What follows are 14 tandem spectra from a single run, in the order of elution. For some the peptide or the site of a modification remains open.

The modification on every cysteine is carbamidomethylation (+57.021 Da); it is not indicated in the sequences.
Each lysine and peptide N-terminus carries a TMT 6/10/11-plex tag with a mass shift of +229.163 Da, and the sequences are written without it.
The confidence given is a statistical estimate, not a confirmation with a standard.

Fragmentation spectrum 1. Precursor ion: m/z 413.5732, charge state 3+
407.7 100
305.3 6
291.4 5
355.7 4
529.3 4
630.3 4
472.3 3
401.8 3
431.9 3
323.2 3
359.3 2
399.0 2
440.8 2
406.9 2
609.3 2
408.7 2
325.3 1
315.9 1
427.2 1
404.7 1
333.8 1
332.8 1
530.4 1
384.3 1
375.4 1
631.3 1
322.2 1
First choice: ELHTGSLPR - confident
Assignments: b3²⁺ at 305.3, b4²⁺ at 355.7, b1 at 359.3, parent-H2O³⁺ at 407.7, y8-H2O²⁺ at 431.9, y5 at 529.3, y5 13C at 530.4, y6 at 630.3, y6 13C at 631.3

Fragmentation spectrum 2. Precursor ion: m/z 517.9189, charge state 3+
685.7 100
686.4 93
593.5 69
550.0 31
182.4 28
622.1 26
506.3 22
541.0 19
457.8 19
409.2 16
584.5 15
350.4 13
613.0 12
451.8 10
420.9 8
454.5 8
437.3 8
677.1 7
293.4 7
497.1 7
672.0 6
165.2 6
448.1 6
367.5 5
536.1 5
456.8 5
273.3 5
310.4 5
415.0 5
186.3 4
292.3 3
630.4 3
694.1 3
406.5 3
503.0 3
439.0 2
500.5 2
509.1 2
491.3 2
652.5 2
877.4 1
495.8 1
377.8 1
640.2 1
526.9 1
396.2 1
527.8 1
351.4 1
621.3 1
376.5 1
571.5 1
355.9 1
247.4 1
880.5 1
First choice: NAHSATTWSGQY - confident
Assignments: y1 at 182.4, y2-H2O at 292.3, y2-NH3 at 293.4, y2 at 310.4, y3-NH3 at 350.4, y3-NH3 13C at 351.4, y3 at 367.5, b6²⁺ at 406.5, y4-NH3 at 437.3, b7-H2O²⁺ at 448.1, y4 at 454.5, b8-H2O²⁺ at 541.0, b8²⁺ at 550.0, b9-H2O²⁺ at 584.5, b9²⁺ at 593.5, b10-H2O²⁺ at 613.0, b10²⁺ at 622.1, b11-H2O²⁺ at 677.1, b11²⁺ at 685.7

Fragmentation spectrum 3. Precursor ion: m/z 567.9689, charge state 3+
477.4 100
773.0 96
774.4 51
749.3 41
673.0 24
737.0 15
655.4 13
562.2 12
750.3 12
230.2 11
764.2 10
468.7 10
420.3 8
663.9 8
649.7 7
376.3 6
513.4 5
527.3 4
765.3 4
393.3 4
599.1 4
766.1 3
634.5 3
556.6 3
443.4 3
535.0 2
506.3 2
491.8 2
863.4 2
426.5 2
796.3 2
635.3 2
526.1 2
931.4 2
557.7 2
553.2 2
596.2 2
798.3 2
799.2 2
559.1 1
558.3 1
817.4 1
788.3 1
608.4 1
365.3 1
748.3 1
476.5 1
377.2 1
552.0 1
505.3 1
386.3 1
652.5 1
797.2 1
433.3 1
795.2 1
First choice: unknown

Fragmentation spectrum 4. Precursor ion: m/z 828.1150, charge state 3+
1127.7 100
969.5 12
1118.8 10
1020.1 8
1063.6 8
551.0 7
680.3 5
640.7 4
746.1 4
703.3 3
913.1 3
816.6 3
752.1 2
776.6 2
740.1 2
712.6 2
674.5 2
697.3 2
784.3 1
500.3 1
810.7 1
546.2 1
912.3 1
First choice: SKPVETPPEQNGTLTSQPN - probable
Assignments: b6²⁺ at 551.0, b2 at 674.5, b14²⁺ at 969.5

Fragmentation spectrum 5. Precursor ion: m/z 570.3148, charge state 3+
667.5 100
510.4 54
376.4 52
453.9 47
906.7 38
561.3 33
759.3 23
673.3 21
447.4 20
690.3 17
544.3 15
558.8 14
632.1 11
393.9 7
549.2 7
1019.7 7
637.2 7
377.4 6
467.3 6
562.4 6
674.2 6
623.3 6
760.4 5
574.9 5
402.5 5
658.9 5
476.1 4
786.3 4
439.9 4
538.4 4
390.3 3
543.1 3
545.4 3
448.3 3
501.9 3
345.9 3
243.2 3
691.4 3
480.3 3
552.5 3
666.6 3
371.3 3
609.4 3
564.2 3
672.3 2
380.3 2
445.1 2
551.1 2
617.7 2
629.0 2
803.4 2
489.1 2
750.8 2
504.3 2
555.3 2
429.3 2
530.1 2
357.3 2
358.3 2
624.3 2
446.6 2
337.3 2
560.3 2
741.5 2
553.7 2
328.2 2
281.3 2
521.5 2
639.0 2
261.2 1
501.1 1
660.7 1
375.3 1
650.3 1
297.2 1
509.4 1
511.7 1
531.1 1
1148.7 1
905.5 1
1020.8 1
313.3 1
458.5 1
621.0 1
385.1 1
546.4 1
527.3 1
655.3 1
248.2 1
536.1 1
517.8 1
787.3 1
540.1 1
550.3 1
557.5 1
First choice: QADSQFLENAK - confident
Assignments: y1 at 376.4, y1 13C at 377.4, b5²⁺ at 380.3, y5²⁺ at 402.5, y2 at 447.4, y2 13C at 448.3, b6²⁺ at 453.9, y6²⁺ at 476.1, b7²⁺ at 510.4, b3 at 544.3, b3 13C at 545.4, y3 at 561.3, y3 13C at 562.4, b9²⁺ or y9-H2O²⁺ at 632.1, b10²⁺ at 667.5, y4-NH3 at 673.3, y4-NH3 13C at 674.2, y4 at 690.3, y4 13C at 691.4, b5 at 759.3, b5 13C at 760.4, y5 at 803.4, b6 at 906.7, b7 at 1019.7, b7 13C at 1020.8

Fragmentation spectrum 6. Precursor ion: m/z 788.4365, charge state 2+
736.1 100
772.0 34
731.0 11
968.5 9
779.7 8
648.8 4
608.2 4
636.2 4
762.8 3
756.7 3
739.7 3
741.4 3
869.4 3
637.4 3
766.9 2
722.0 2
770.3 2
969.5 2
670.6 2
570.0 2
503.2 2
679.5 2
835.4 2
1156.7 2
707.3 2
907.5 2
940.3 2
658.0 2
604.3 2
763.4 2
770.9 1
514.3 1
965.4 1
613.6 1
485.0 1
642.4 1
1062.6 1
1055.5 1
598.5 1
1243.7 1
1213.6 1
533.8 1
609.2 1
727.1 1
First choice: QGVQVQVSTSNIS - probable
Assignments: y5-H2O at 503.2, y6 at 608.2, y6 13C at 609.2, b5 at 741.4, b6 at 869.4, b7 at 968.5, b7 13C at 969.5, b9 at 1156.7

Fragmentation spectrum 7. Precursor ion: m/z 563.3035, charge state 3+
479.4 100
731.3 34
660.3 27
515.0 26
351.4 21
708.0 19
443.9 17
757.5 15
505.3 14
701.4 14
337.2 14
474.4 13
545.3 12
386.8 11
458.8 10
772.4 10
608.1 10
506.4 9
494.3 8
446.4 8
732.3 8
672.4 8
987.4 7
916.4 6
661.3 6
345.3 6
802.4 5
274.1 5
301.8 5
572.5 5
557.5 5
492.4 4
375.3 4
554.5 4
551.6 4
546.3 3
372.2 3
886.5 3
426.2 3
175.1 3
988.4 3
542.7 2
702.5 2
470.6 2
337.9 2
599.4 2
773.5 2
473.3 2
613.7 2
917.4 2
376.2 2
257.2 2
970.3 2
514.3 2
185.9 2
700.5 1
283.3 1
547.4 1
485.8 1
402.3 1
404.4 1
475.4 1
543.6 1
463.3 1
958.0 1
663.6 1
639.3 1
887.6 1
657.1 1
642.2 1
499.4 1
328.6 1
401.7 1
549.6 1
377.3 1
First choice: FQPVANAADAEAVR - confident
Assignments: y1 at 175.1, y2 at 274.1, y3 at 345.3, b4²⁺ at 351.4, b5²⁺ at 386.8, b6²⁺ at 443.9, y9²⁺ at 458.8, y4 at 474.4, y4 13C at 475.4, b7²⁺ at 479.4, y10²⁺ at 494.3, b2 at 505.3, b8²⁺ at 515.0, y5 at 545.3, y5 13C at 546.3, b9²⁺ at 572.5, b10²⁺ at 608.1, y6 at 660.3, y6 13C at 661.3, b11²⁺ at 672.4, b4 at 701.4, b4 13C at 702.5, b12²⁺ at 708.0, y7 at 731.3, y7 13C at 732.3, b13²⁺ at 757.5, b5 at 772.4, b5 13C at 773.5, y8 at 802.4, b6 at 886.5, b6 13C at 887.6, y9 at 916.4, y9 13C at 917.4, y10 at 987.4, y10 13C at 988.4

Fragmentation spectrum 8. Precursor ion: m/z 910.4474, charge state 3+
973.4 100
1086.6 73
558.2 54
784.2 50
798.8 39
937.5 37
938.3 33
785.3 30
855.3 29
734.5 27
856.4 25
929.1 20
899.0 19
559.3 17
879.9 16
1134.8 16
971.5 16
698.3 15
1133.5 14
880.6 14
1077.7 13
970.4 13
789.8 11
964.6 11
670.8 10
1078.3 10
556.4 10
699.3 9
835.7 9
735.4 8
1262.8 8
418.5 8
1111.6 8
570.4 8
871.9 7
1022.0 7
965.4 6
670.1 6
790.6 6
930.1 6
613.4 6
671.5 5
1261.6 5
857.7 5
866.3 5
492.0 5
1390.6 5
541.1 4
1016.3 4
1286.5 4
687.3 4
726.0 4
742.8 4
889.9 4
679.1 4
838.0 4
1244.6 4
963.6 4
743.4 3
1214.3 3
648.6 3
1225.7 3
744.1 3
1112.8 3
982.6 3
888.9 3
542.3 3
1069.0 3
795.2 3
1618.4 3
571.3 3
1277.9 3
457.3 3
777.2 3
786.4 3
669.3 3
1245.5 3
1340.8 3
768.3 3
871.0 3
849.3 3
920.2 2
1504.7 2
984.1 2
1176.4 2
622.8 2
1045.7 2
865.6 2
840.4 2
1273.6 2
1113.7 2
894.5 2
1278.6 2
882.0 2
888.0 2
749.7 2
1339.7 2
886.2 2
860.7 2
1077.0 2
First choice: NIIQHFENNQQ(+0.98)YDAPEPGTQR - possible / NIIQHFENNQ(+0.98)QYDAPEPGTQR - unlikely / NIIQHFENN(+0.98)QQYDAPEPGTQR - unlikely
Assignments for the leading candidate: b5²⁺ at 418.5, b2 at 457.3, b7²⁺ at 556.4, y5 at 558.2, y5 13C at 559.3, b3 at 570.4, b3 13C at 571.3, y6-H2O at 669.3, b9²⁺ at 670.8, y6 at 687.3, b4 at 698.3, b10²⁺ at 734.5, y7 at 784.2, y7 13C at 785.3, b11-H2O²⁺ at 789.8, b11²⁺ at 798.8, b5 at 835.7, y8 at 855.3, b12²⁺ at 880.6, b13-H2O²⁺ at 929.1, b13²⁺ at 937.5, b6-H2O or b14-H2O²⁺ at 964.6, y9 at 970.4, b14²⁺ at 973.4, b6 at 982.6, b15²⁺ at 1022.0, b16-H2O²⁺ at 1077.7, b16²⁺ at 1086.6, b7 at 1111.6, b7 13C at 1112.8, y10 at 1133.5, b17²⁺ at 1134.8, b8 at 1225.7, b9 at 1339.7, y12 at 1390.6, y13 at 1504.7

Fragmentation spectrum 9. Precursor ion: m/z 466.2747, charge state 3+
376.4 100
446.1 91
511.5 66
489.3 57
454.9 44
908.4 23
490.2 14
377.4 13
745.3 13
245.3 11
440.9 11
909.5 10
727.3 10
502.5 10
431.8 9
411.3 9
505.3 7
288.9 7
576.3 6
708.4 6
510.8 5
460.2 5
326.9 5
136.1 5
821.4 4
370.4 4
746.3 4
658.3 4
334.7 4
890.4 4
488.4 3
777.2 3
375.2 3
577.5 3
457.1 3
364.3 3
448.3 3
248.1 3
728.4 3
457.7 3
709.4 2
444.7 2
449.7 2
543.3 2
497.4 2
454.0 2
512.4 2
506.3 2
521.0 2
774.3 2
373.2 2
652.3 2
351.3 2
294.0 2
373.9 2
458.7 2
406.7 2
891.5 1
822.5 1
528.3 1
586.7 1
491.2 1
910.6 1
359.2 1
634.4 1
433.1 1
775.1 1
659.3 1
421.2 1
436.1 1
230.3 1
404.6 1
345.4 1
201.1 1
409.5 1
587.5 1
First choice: no peptide assigned

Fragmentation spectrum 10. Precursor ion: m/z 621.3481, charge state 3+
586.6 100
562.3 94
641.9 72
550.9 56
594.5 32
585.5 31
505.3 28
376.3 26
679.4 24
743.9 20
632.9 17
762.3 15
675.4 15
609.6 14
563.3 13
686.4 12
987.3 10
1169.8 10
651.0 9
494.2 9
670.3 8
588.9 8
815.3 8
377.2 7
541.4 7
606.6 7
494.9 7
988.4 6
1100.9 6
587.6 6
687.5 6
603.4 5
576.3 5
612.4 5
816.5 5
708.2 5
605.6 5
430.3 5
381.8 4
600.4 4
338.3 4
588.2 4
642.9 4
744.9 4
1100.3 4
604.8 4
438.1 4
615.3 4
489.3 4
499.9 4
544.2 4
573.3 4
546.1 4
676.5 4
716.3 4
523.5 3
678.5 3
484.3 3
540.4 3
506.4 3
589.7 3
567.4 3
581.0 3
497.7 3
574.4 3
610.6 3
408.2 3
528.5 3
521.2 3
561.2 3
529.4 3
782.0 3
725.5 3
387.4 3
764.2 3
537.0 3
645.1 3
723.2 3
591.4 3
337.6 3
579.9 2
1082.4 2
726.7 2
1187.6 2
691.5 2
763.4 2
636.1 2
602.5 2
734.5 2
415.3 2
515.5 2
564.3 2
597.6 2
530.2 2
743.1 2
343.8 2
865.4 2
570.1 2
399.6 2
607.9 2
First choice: QNTIEN(+0.98)GLSLGEK - likely / QN(+0.98)TIENGLSLGEK - unlikely
Assignments for the leading candidate: y1 at 376.3, y1 13C at 377.2, b7²⁺ at 494.2, y2 at 505.3, y2 13C at 506.4, b8²⁺ at 550.9, y3 at 562.3, y3 13C at 563.3, b3 at 573.3, b9-H2O²⁺ at 585.5, y9²⁺ at 588.9, b9²⁺ at 594.5, b10-H2O²⁺ at 641.9, b10²⁺ at 651.0, b11-H2O²⁺ at 670.3, y4 at 675.4, y4 13C at 676.5, b11²⁺ at 679.4, b4 at 686.4, b4 13C at 687.5, b12²⁺ or y12-H2O²⁺ at 743.9, y5 at 762.3, y5 13C at 763.4, b5 at 815.3, b5 13C at 816.5, b7 at 987.3, b7 13C at 988.4, b9 at 1187.6

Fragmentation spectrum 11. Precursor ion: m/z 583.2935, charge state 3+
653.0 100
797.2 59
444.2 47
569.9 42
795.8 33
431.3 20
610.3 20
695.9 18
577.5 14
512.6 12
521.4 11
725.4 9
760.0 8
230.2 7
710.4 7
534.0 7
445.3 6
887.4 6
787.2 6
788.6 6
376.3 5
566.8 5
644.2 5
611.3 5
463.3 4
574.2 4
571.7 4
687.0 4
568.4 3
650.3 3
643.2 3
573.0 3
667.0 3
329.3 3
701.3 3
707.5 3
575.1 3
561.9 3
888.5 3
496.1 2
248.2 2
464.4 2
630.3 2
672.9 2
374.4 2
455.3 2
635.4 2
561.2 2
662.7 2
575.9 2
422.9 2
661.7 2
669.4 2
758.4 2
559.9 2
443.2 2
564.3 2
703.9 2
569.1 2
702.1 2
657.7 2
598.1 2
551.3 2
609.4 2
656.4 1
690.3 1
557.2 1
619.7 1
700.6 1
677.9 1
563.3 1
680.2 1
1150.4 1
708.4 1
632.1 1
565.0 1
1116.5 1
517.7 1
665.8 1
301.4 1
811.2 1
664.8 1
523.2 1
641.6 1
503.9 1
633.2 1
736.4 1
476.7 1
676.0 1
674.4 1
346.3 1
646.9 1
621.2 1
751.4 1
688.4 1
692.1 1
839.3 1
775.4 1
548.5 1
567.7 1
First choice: VDWQENDFSK, carrying a sodium ion in place of a proton (+21.982 Da) at an undetermined site - probable
Assignments: b1 at 329.3, y4²⁺ at 374.4, y1 at 376.3, y5²⁺ at 431.3, b2 or b5²⁺ at 444.2, y2 at 463.3, b7²⁺ at 569.9, parent-H2O³⁺ at 577.5, y3 at 610.3, y3 13C at 611.3, b3 at 630.3, b8²⁺ at 643.2, y8²⁺ at 653.0, b9²⁺ at 687.0, y9-H2O²⁺ at 701.3, y9²⁺ at 710.4, b5 at 887.4, b5 13C at 888.5

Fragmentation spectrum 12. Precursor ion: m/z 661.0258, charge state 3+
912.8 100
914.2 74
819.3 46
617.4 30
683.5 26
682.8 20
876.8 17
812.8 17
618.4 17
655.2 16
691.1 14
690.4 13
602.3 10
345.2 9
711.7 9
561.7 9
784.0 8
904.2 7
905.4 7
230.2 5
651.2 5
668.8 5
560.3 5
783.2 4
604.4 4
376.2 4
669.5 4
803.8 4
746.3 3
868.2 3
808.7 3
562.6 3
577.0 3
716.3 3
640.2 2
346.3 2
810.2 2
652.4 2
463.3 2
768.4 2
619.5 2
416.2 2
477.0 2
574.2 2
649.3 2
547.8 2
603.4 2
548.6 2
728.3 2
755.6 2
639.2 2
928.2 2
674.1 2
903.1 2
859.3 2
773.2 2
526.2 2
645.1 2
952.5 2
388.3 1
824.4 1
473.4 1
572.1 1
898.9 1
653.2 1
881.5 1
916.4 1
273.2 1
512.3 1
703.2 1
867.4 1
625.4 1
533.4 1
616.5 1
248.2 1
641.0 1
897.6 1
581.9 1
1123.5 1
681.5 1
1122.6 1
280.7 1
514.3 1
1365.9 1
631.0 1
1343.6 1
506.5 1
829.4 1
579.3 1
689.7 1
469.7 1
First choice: no peptide assigned

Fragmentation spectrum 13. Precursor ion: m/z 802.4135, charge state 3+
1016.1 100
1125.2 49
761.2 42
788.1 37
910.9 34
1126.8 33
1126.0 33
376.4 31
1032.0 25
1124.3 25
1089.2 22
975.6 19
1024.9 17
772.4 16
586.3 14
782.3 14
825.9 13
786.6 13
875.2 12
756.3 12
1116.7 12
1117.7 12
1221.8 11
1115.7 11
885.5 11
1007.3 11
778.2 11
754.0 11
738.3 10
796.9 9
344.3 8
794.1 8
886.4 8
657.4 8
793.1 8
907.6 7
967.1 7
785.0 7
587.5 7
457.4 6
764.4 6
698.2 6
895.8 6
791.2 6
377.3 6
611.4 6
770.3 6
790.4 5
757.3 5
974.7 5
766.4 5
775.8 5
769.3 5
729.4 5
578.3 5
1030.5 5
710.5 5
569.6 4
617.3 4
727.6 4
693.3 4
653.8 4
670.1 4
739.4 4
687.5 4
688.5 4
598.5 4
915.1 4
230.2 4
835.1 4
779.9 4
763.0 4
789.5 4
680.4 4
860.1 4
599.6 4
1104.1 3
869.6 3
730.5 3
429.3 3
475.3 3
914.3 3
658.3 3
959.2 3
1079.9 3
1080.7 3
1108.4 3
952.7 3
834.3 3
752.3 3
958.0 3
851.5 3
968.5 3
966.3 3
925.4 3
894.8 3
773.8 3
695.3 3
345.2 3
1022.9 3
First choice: no peptide assigned

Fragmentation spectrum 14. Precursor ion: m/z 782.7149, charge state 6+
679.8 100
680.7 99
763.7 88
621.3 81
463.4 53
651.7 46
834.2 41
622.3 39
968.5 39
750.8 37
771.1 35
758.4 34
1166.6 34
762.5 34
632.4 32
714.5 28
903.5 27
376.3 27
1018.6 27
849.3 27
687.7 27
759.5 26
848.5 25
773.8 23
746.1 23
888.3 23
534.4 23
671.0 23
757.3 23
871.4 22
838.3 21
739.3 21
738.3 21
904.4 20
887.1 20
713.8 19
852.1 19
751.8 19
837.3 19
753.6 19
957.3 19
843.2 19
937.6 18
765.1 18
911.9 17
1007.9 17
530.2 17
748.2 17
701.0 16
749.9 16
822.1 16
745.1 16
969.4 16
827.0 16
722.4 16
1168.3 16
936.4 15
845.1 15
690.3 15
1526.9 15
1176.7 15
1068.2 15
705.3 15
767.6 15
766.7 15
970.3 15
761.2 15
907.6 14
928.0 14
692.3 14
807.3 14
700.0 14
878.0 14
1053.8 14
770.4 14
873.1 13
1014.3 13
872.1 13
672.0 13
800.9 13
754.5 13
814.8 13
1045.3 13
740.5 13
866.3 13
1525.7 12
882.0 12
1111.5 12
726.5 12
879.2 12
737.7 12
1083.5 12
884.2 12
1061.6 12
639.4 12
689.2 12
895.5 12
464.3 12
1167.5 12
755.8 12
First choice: AFDEDEDDPYVPMRPGVATPLVSSSDYMPM(+15.99)APQNVSASK at M+3 - possible / AFDEDEDDPYVPM(+15.99)RPGVATPLVSSSDYMPMAPQNVSASK at M+3 - unlikely / AFDEDEDDPYVPMRPGVATPLVSSSDYM(+15.99)PMAPQNVSASK at M+3 - unlikely
Assignments for the leading candidate: y1 at 376.3, y2 at 463.4, y2 13C at 464.3, y3 at 534.4, y4 at 621.3, y4 13C at 622.3, b9²⁺ at 632.4, b4 at 692.3, b5 at 807.3, y6 at 834.2, b6 at 936.4, b8 at 1166.6, b8 13C at 1167.5, b19²⁺ at 1168.3, b11 at 1525.7

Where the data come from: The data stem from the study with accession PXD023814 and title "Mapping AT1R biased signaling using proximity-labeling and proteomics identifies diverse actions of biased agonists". The sample was prepared from Homo sapiens. The sample: material: cells (streptavidin-enriched proximity-labeled proteins); genotype: doxycycline-inducible AT1R-APEX overexpression; extract: biotin-streptavidin enrichment; method: TMT multiplexed labeling, Orbitrap. Protein digestion was performed with trypsin. The spectra were recorded with CID fragmentation. Fragment tolerance: 0.5 m/z.